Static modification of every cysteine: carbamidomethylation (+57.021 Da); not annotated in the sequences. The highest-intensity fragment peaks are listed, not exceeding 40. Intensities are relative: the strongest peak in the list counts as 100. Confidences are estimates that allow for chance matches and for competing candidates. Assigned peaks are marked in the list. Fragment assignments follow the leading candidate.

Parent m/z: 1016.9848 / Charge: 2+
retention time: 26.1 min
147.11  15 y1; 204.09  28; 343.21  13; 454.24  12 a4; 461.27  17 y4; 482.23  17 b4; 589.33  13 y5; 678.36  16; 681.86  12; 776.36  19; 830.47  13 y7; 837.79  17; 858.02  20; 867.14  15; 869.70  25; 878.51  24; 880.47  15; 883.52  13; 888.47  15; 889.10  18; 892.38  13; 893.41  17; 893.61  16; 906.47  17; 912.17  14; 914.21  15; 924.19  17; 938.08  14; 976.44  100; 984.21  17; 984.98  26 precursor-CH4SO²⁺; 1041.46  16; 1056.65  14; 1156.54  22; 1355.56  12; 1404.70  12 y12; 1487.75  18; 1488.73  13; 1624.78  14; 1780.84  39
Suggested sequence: DKTHM[Oxidation]ETSEQLQQNSLK
Confidence in the match: 90%
Calculated monoisotopic mass: 2031.9531 Da | Matched intensity: 16%

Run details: Biological source: Schistosoma mansoni. Recorded for this sample: material: male posterior third (back end); time: adult, 45 days after mouse infection; sex: male. Digested with trypsin.